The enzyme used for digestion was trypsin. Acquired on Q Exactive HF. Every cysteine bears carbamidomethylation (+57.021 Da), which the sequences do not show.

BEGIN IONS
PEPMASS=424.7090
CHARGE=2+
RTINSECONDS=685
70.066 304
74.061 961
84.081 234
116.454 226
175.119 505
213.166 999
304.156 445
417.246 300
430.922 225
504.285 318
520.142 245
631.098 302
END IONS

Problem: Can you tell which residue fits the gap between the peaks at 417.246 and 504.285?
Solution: The residue matching the gap of 87.039 is serine (S), residue mass 87.032.

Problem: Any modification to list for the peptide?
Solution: None to report.

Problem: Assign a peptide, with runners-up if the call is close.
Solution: TNESLER (confidence 0.98)

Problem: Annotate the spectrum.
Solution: 74.061 a1 | 175.119 y1 | 304.156 y2 | 417.246 y3 | 504.285 y4